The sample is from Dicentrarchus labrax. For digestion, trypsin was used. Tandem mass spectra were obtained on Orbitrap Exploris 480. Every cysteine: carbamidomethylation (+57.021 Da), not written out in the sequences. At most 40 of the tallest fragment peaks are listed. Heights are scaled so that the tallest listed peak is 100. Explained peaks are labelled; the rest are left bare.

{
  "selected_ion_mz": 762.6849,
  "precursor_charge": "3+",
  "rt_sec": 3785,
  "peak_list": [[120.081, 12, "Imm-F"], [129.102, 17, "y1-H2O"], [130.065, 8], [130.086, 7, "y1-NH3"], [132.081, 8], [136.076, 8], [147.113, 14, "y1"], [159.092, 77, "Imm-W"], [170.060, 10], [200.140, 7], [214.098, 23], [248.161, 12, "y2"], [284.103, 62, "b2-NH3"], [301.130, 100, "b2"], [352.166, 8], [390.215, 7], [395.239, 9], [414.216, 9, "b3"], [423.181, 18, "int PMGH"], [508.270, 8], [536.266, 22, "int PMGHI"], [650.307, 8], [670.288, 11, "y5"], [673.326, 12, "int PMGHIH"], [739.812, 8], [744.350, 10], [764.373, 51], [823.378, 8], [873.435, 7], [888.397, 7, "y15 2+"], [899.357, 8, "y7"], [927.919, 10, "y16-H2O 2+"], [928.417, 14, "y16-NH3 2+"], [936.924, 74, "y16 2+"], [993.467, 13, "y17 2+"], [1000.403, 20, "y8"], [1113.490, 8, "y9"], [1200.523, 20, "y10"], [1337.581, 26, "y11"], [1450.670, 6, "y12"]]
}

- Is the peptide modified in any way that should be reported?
  No, nothing to report.

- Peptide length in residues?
  The peptide is 19 residues long.

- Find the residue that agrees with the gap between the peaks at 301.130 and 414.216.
  Observed 113.086, residue mass 113.084, matched to leucine or isoleucine (L/I).

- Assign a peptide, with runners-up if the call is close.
  WNIPMGHIHSITNDCDFTK
Confidence: firm
Other contenders: none close

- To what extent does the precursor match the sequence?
  The expected m/z is 762.6859, making the error -1.3 ppm.

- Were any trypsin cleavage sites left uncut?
  No.

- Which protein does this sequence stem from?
  Serotransferrin (A0A8C4EL87), residues 494 to 512; the same sequence is also encoded elsewhere (other genes: 6).

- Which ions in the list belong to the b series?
  b2 and b3.